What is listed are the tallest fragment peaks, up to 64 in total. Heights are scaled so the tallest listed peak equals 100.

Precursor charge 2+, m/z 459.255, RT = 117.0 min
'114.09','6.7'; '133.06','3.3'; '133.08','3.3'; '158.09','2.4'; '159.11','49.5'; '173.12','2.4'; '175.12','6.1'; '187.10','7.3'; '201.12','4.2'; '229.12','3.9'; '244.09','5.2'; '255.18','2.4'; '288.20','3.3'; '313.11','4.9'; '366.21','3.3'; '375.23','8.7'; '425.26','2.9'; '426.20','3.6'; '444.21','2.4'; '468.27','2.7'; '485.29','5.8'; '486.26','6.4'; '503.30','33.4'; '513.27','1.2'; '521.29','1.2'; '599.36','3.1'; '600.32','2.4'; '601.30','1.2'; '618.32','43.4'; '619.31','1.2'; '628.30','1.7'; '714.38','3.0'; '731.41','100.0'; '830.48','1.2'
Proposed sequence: SVLDQSIR
Est. probability: 99%
Molecular formula: C38H68N12O14
Calculated monoisotopic mass: 916.4978 Da
Observed mass: 916.495 Da
Peak annotations:
731.41  y_6
618.32  y_5
503.30  y_4
375.23  y_3
187.10  b_2
486.26  y_4-NH3
175.12  y_1
485.29  y_4-H2O
201.12  internal SI
229.12  internal LD
366.21  y_6^2
288.20  y_2
714.38  y_6-NH3
158.09  y_1-NH3
600.32  y_5-H2O
601.30  y_5-NH3
830.48  y_7

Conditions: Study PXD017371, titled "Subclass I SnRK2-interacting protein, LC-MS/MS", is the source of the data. Sample: Arabidopsis thaliana. Co-IP with anti-GFP MicroBeads, in-gel Trypsin/Lys-C digestion, GL-Tip SDB/GC desalting; nanoLC (C18 monolithic column) with TripleTOF 5600, top 20 data-dependent MS/MS. The protease here was trypsin. The mass spectrometer was TripleTOF 5600.